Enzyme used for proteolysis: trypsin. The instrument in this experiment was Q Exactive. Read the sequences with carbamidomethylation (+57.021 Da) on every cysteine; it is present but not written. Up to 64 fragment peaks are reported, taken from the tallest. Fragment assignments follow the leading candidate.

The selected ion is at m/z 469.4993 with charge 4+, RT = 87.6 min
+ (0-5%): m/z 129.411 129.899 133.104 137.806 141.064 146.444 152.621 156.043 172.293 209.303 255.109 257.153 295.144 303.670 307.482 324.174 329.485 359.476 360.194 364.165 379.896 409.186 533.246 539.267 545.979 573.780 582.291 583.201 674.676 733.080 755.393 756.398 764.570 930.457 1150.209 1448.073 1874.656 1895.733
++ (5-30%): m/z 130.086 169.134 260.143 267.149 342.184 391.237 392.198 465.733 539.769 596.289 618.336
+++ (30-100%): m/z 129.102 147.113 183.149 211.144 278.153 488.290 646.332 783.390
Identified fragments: y1 at 147.11, y2 at 278.15, y3 at 391.24, y4 at 488.29, b5 at 533.25, b6 at 646.33, b7 at 783.39, b7(2+) at 392.20, b8 at 930.46, b8(2+) at 465.73, b9(2+) at 539.27, b10(2+) at 596.29, y1-H2O at 129.10, y1-NH3 at 130.09, y2-H2O at 260.14, b2-NH3 at 255.11, a6 at 618.34, a7 at 755.39, int. PL-CO at 183.15, int. PL at 211.14, int. FF-CO at 267.15, int. FF at 295.14, int. PLM at 342.18, int. FFN at 409.19
Top hit: DRFGGLHFFNPVPLMK [99%]
PTMs: none; Monoisotopic mass: 1873.9661 Da; Error: +1.0 ppm; Bond coverage: 10 of 15; Neutral mass: 1873.968 Da